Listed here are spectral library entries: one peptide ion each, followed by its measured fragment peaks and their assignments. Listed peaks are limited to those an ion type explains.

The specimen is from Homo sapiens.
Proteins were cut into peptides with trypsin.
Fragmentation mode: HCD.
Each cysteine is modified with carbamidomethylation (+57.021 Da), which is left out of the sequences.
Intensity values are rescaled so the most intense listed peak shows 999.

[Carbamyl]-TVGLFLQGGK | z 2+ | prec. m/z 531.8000
120.081	201	F immonium
129.103	92	y(1)-H2O
145.061	169	b(1)
147.113	56	y(1)
157.097	41	internal VG
204.134	25	y(2)
226.118	320	b(2)-H2O
244.130	103	b(2)
261.156	282	y(3)
270.180	24	internal VGL
301.150	520	b(3)
318.180	129	internal GLF
371.203	35	y(4)-H2O
372.188	186	y(4)-NH3
389.215	251	y(4)
414.234	124	b(4)
502.295	293	y(5)
649.365	770	y(6)
674.393	99	b(6)
762.447	238	y(7)
819.470	999	y(8)
918.536	256	y(9)
ID confidence: 99%

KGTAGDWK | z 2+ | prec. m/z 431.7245
129.102	999	y(1)-H2O
130.086	285	y(1)-NH3
147.113	441	y(1)
159.092	404	W immonium
168.113	36	b(2)-H2O
169.097	102	b(2)-NH3
186.124	97	b(2)
212.103	50	internal GTA-H2O
230.113	29	internal GTA
244.093	58	internal AGD
270.144	37	b(3)-NH3
315.182	58	y(2)-H2O
316.166	221	y(2)-NH3
333.192	790	y(2)
340.199	24	b(4)-H2O
345.141	76	internal TAGD
358.208	41	b(4)
415.230	52	b(5)
448.218	50	y(3)
487.233	25	y(4)-H2O
505.241	96	y(4)
512.249	127	b(6)-H2O
513.232	121	b(6)-NH3
530.257	394	b(6)
576.276	85	y(5)
659.315	34	y(6)-H2O
677.324	120	y(6)
688.341	51	a(7)
698.326	36	b(7)-H2O
716.337	102	b(7)
734.346	481	y(7)
ID confidence: 99%